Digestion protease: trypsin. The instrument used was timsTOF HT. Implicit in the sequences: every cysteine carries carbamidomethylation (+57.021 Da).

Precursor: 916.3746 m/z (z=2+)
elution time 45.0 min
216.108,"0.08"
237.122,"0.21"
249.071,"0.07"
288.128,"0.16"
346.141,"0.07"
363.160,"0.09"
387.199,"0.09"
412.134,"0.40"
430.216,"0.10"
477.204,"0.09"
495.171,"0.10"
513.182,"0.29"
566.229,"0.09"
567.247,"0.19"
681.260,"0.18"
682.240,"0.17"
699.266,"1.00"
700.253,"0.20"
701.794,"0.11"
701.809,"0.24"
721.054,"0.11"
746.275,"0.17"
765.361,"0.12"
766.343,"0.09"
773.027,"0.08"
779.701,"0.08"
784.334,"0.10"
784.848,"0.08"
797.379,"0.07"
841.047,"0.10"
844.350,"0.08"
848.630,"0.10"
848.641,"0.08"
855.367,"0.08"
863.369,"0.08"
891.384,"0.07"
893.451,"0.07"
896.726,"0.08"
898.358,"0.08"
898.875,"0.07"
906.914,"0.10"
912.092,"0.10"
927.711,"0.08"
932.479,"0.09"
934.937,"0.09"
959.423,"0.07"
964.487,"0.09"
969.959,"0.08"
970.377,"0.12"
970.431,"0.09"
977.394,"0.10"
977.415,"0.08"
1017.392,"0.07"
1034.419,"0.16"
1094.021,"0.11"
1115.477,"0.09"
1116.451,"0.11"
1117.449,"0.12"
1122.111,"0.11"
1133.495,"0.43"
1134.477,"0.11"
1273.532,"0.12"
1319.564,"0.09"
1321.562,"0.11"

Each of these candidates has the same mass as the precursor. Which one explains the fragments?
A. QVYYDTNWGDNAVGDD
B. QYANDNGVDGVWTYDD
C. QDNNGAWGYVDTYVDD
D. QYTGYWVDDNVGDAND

B, which is QYANDNGVDGVWTYDD. Match counts for b and y ions: 1 for A, 11 for B, 2 for C and 0 for D.

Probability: 0.99
Peak annotations: 249.071 = y2; 346.141 = b3-NH3; 363.160 = b3; 412.134 = y3; 477.204 = b4; 495.171 = y4-H2O; 513.182 = y4; 681.260 = y5-H2O; 699.266 = y5; 746.275 = b7-NH3; 844.350 = b8-H2O; 970.377 = y8; 977.394 = b9; 1017.392 = b10-NH3; 1034.419 = b10; 1115.477 = b11-H2O; 1116.451 = b11-NH3; 1117.449 = b11-NH3 iso1; 1133.495 = b11; 1319.564 = b12